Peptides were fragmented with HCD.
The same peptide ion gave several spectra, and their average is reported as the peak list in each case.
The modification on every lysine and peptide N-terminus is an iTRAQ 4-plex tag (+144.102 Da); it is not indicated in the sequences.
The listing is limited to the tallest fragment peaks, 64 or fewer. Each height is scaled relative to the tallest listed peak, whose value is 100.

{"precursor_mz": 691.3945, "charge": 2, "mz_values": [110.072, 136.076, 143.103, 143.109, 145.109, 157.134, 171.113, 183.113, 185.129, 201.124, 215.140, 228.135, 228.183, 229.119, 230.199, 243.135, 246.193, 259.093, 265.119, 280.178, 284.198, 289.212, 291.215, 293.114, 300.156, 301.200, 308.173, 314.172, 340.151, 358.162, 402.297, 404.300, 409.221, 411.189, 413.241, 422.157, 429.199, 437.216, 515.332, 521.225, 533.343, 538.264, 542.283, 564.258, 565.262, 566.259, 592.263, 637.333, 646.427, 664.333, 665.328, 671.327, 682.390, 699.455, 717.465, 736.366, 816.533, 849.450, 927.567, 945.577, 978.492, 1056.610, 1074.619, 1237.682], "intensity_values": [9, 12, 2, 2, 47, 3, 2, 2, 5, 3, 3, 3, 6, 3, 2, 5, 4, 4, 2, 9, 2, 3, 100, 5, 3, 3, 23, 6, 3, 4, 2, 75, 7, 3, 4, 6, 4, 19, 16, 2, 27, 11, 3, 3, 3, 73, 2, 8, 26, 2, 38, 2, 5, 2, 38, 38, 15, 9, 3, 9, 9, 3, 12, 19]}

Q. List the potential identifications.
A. YEEVALEIK (high, 99%)

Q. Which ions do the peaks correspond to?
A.
291.215 → y1
404.300 → y2
566.259 → b3
145.109 → cleaved tag
665.328 → b4
736.366 → b5
717.465 → y5
533.343 → y3
646.427 → y4
308.173 → b1
437.216 → b2
515.332 → y3-H2O
816.533 → y6
136.076 → Y immonium
1074.619 → y8
538.264 → a3
945.577 → y7
280.178 → a1
978.492 → b7
849.450 → b6
637.333 → a4
409.221 → a2
314.172 → internal-ALE
185.129 → internal-AL
682.390 → precursor-H2O^2
243.135 → internal-LE
413.241 → internal-EVAL
259.093 → internal-EE
358.162 → internal-EEV
429.199 → internal-EEVA
340.151 → internal-EEV-H2O
300.156 → internal-EVA
215.140 → internal-LE-CO
201.124 → internal-EV-CO
1056.610 → y8-H2O
229.119 → internal-EV
157.134 → internal-AL-CO
927.567 → y7-H2O
284.198 → internal-VAL
171.113 → internal-VA
699.455 → y5-H2O

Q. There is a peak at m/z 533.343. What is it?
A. It is y3 at m/z 533.343: the last 3 residues (EIK), charge 1+.

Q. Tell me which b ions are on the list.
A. b1, b2, b3, b4, b5, b6 and b7.

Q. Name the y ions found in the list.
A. y1, y2, y3, y4, y5, y6, y7 and y8.